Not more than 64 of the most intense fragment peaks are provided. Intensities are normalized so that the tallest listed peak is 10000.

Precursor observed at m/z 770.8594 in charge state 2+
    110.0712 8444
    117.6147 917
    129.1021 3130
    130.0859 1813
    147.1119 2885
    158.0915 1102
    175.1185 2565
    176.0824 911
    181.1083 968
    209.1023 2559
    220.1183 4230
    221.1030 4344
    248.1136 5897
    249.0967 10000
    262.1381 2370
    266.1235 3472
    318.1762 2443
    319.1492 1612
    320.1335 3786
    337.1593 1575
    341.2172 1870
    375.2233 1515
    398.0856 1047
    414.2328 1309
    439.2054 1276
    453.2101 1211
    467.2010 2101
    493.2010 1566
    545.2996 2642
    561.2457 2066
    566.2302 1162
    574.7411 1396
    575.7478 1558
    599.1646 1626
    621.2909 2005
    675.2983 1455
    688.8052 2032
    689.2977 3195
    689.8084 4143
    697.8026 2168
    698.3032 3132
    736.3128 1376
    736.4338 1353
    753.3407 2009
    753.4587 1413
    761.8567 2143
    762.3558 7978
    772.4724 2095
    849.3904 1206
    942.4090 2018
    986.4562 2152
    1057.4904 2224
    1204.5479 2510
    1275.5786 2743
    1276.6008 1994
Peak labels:
  110.0712 Imm-H
  129.1021 y1-H2O
  130.0859 y1-NH3
  147.1119 y1
  181.1083 internal-HA-CO
  209.1023 internal-HA
  248.1136 b2-H2O
  249.0967 b2-NH3
  262.1381 y2
  266.1235 b2
  319.1492 b3-H2O
  320.1335 b3-NH3
  337.1593 b3
  375.2233 y3
  467.2010 b4-NH3
  574.7411 b10-H2O 2+
  675.2983 b6-NH3
  688.8052 b12-H2O 2+
  689.2977 b12-NH3 2+
  697.8026 b12 2+
  698.3032 b12 2+ 13C
  736.3128 y6
  761.8567 precursor-H2O 2+
  762.3558 precursor-NH3 2+
  849.3904 y7
  942.4090 b8
  986.4562 y8
  1057.4904 y9
  1204.5479 y10
  1275.5786 y11
Putative peptide: QHAFAHIDSHLDK and a sodium ion in place of a proton (+21.982 Da), position not fixed by the fragments, 90%
Source protein: Translation elongation factor EF-3 (DASC09_002270, A0AAV5QDZ7)
Protein positions: 740-752

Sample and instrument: Biological source: Saccharomycopsis capsularis. Conditions of this sample: strain: NRRL Y-17639; genotype: tRNA-Leu(CAG) deletion; material: cells; treatment: sporulation condition; medium: YM agar; time: 24 days at 25 °C. Digestion was done with trypsin. Instrument: Q Exactive; fragmentation: HCD.